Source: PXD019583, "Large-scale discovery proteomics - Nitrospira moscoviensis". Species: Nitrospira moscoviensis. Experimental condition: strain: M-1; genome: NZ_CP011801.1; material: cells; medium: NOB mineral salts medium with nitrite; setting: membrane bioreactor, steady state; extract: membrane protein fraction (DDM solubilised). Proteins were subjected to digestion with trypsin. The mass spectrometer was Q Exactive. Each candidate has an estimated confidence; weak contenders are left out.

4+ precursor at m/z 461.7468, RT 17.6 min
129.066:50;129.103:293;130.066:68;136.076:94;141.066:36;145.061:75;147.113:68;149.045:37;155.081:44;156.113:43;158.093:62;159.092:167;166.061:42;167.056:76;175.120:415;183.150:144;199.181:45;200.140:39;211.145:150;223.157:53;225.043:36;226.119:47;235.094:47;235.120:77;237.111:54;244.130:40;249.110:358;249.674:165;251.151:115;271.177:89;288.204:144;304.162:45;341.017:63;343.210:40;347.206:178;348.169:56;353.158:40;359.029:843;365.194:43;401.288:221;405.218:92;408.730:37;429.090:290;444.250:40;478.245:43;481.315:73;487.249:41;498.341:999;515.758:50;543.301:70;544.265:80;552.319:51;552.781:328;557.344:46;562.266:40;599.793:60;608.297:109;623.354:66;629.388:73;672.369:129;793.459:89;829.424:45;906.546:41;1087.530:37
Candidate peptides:
1. SGGGKRPGFEGGQMPLIR | very strong, 99%
Modified residues: none | Elemental formula: C79H130N26O23S | Monoisotopic mass: 1842.9523 Da | Precursor mass error: +3.1 ppm | Matched intensity: 36% | Cleavages seen: 10 of 17 | Species: Nitrospira moscoviensis | Observed mass: 1842.958 Da | Residues whose order the peaks leave open: S1-G2, G3-R6, P7-E10
What each peak is:
129.066:50 [n/a];129.103:293 [n/a];130.066:68 [n/a];136.076:94 [n/a];141.066:36 [n/a];145.061:75 [b2];147.113:68 [n/a];149.045:37 [n/a];155.081:44 [n/a];156.113:43 [n/a];158.093:62 [y1-NH3];159.092:167 [n/a];166.061:42 [n/a];167.056:76 [n/a];175.120:415 [y1];183.150:144 [n/a];199.181:45 [n/a];200.140:39 [n/a];211.145:150 [n/a];223.157:53 [n/a];225.043:36 [n/a];226.119:47 [n/a];235.094:47 [n/a];235.120:77 [n/a];237.111:54 [n/a];244.130:40 [n/a];249.110:358 [n/a];249.674:165 [y4++];251.151:115 [n/a];271.177:89 [y2-NH3];288.204:144 [y2];304.162:45 [n/a];341.017:63 [n/a];343.210:40 [n/a];347.206:178 [n/a];348.169:56 [n/a];353.158:40 [n/a];359.029:843 [n/a];365.194:43 [n/a];401.288:221 [y3];405.218:92 [n/a];408.730:37 [n/a];429.090:290 [n/a];444.250:40 [n/a];478.245:43 [b10-H2O++];481.315:73 [y4-NH3];487.249:41 [b10++];498.341:999 [y4];515.758:50 [b11++];543.301:70 [b6];544.265:80 [b12++];552.319:51 [n/a];552.781:328 [n/a];557.344:46 [n/a];562.266:40 [n/a];599.793:60 [n/a];608.297:109 [b13++];623.354:66 [n/a];629.388:73 [y5];672.369:129 [n/a];793.459:89 [n/a];829.424:45 [n/a];906.546:41 [n/a];1087.530:37 [b12]